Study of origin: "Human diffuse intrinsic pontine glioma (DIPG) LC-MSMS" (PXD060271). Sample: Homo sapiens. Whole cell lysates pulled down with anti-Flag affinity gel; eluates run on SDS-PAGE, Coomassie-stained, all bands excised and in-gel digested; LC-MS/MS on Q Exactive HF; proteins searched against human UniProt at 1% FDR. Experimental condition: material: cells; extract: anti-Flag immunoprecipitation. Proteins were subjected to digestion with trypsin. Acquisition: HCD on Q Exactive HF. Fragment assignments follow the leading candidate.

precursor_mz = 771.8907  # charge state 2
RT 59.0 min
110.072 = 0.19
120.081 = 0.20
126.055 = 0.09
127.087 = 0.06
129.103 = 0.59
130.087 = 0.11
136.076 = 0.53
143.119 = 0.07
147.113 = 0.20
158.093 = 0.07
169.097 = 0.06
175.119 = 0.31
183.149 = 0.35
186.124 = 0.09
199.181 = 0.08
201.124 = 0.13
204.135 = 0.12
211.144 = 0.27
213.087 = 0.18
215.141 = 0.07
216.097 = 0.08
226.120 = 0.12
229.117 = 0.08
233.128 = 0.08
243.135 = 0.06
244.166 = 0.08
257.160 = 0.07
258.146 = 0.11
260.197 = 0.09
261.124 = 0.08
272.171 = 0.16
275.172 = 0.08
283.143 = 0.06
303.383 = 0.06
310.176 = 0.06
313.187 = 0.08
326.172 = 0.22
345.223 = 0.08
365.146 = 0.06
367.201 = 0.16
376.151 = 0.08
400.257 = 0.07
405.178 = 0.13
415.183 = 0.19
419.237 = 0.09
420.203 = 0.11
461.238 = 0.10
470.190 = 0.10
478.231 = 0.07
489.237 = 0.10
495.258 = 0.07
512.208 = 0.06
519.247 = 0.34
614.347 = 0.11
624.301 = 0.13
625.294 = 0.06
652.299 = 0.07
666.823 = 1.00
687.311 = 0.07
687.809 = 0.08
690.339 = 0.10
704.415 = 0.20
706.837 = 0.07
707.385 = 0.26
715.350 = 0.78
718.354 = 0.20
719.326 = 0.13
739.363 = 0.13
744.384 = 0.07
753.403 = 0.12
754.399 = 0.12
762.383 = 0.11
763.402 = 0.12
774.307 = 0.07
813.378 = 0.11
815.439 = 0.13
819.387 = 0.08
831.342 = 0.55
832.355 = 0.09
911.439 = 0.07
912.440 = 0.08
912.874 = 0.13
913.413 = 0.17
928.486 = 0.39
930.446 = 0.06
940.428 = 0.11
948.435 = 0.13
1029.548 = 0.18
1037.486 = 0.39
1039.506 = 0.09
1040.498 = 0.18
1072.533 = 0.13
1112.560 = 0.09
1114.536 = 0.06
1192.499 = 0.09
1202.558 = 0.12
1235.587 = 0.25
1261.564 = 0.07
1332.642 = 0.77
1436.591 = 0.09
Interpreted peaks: 158.09 y1-NH3 | 175.12 y1 | 183.15 a2 | 211.14 b2 | 420.20 y3 | 519.25 y10++ | 666.82 y13++ | 706.84 y14-NH3++ | 715.35 y14++ | 940.43 y9 | 1037.49 y10 | 1235.59 y12 | 1332.64 y13
Call: LPPPTPPGPPGDAC[Propionamide]R
Confidence: 0.75
Other candidates: none in contention